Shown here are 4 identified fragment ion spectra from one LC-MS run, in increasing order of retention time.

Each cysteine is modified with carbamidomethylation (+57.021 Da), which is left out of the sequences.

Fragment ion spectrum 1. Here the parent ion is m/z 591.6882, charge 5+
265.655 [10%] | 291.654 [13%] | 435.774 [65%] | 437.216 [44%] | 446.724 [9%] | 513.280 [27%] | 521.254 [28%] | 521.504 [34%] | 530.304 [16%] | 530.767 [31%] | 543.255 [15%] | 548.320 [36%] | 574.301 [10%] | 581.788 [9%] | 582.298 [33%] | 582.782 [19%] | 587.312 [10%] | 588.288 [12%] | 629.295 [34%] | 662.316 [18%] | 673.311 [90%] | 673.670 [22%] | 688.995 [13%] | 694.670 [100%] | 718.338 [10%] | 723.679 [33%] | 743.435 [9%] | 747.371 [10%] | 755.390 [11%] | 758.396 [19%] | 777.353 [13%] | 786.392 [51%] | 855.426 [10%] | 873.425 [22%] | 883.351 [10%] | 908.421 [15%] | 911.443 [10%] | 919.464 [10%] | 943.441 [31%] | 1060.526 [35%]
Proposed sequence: RLNECISPVANEM[Oxidation]NHLPAHSHDLQR
ID confidence: 0.90
Precursor mass error: +0.4 ppm
Annotation: 437.22 -> b7^2; 446.72 -> y7^2; 513.28 -> b4; 530.77 -> y9^2; 587.31 -> y10^2; 588.29 -> p-NH3^5; 629.30 -> y16^3; 662.32 -> y17^3; 673.31 -> b5; 694.67 -> y18^3; 723.68 -> y19^3; 758.40 -> a6; 786.39 -> b6; 873.43 -> b7; 911.44 -> y16-CH4SO^2; 943.44 -> y16^2; 1060.53 -> y9

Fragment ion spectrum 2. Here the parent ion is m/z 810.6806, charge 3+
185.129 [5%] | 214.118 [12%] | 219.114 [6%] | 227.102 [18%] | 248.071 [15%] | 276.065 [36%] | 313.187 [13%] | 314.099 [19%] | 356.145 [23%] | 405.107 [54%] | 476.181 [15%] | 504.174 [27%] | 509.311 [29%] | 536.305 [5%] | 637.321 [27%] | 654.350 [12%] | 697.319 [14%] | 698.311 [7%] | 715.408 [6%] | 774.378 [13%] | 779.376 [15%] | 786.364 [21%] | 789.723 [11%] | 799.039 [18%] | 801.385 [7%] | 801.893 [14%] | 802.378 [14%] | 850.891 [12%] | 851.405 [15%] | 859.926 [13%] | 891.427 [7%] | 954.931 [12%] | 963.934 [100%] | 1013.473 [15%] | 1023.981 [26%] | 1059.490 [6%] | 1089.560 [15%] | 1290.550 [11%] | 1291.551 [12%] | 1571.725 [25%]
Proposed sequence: N[Deamidated]CEVPEEPEDEDLVHPTYEK
ID confidence: 0.90
Precursor mass error: -0.7 ppm
Annotation: 227.10 -> int. PE; 248.07 -> a2; 276.07 -> b2; 356.15 -> int. PEE; 405.11 -> b3; 476.18 -> a4; 504.17 -> b4; 637.32 -> y5; 774.38 -> y6; 786.36 -> y13^2; 850.89 -> y14^2; 954.93 -> y16-H2O^2; 963.93 -> y16^2; 1013.47 -> y17^2; 1571.73 -> y13

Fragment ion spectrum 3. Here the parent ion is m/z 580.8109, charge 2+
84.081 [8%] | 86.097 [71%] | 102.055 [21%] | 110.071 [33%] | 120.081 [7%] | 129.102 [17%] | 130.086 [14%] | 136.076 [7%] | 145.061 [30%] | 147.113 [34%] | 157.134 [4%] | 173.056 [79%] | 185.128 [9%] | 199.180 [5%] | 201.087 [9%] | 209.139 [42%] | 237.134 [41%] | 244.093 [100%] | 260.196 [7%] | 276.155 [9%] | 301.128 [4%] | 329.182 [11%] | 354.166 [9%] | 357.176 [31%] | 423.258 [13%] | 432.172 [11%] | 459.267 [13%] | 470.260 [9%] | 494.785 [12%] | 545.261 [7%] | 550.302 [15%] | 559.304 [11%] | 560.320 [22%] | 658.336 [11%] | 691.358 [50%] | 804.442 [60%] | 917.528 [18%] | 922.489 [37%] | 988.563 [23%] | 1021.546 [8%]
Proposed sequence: [Carbamyl]-EALLMHYLK
ID confidence: 0.99
Precursor mass error: +1.1 ppm
Annotation: 84.08 -> imm(K-NH3); 86.10 -> imm(L/I); 102.06 -> imm(E); 110.07 -> imm(H); 129.10 -> y1-H2O; 130.09 -> y1-NH3; 136.08 -> imm(Y); 145.06 -> a1; 147.11 -> y1; 157.13 -> int. AL-CO; 173.06 -> b1; 185.13 -> int. AL; 244.09 -> b2; 260.20 -> y2; 301.13 -> int. HY; 329.18 -> a3; 357.18 -> b3; 423.26 -> y3; 432.17 -> int. MHY; 459.27 -> y7^2; 470.26 -> b4; 494.79 -> y8^2; 560.32 -> y4; 691.36 -> y5; 804.44 -> y6; 917.53 -> y7; 988.56 -> y8

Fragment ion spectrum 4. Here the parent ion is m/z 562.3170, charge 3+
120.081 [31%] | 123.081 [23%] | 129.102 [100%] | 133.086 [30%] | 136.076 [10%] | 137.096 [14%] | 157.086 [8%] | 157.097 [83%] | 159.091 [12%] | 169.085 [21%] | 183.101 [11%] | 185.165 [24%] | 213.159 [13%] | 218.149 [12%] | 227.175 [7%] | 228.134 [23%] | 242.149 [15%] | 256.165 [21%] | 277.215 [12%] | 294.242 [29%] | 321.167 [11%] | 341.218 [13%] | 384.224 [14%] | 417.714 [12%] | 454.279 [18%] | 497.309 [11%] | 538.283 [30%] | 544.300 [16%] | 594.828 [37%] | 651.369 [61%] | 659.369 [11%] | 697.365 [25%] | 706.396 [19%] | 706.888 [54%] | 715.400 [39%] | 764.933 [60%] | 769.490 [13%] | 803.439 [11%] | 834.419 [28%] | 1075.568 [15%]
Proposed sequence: [Carbamyl]-IVQLLLQHGADVHAK
ID confidence: 0.90
Precursor mass error: -7.6 ppm
Annotation: 129.10 -> a1; 157.10 -> b1; 218.15 -> y2; 227.18 -> int. LL; 228.13 -> int. VQ; 242.15 -> int. QL; 256.17 -> b2; 341.22 -> int. VQL; 384.22 -> b3; 417.71 -> y8^2; 454.28 -> y4; 497.31 -> b4; 538.28 -> y10^2; 594.83 -> y11^2; 651.37 -> y12^2; 697.37 -> y7; 706.40 -> y13-H2O^2; 706.89 -> y13-NH3^2; 715.40 -> y13^2; 764.93 -> y14^2; 834.42 -> y8; 1075.57 -> y10

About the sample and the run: The analysed material came from Homo sapiens. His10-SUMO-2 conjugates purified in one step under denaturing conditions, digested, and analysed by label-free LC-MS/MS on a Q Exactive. Proteins were digested with trypsin. Fragmentation was done with HCD.